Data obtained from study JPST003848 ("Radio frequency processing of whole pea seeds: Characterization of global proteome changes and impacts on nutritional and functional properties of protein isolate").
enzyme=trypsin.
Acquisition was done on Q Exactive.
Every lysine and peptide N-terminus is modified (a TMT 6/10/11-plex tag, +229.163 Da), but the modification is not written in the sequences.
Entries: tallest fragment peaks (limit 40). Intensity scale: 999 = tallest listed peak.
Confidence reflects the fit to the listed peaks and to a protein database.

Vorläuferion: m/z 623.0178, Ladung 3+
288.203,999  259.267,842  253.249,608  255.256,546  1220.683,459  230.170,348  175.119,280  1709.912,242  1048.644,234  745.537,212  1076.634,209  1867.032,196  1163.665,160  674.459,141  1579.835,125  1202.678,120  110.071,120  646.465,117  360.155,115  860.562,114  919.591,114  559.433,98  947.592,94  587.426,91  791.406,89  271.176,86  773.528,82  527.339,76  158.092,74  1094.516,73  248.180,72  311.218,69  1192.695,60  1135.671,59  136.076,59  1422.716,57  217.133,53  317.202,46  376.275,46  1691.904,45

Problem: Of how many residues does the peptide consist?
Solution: Residue count: 13.

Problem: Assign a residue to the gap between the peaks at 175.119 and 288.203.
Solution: Here the gap is 113.084, a match for leucine or isoleucine (L/I) with its residue mass of 113.084.

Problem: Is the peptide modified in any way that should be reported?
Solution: Yes - deamidation on N11.

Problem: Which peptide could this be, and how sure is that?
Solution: KSVSSESGPFN[Deamidated]LR
ID confidence: 0.99

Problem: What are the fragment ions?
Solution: 288.20 -> y2; 1220.68 -> b8; 230.17 -> whole tag; 175.12 -> y1; 1048.64 -> a6; 745.54 -> a3; 1076.63 -> b6; 1867.03 -> p; 1163.67 -> b7; 674.46 -> b2; 1579.84 -> b11; 1202.68 -> b8-H2O; 646.47 -> a2; 360.16 -> internal PFN[Deamidated]; 860.56 -> b4; 919.59 -> a5; 559.43 -> a1; 947.59 -> b5; 587.43 -> b1; 791.41 -> y7; 271.18 -> y2-NH3; 773.53 -> b3; 158.09 -> y1-NH3; 1094.52 -> y10; 1192.70 -> a8; 1135.67 -> a7

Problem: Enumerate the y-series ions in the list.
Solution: y1, y2, y7 and y10.

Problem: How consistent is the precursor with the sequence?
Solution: The deviation from the calculated m/z of 623.0157 is +3.4 ppm.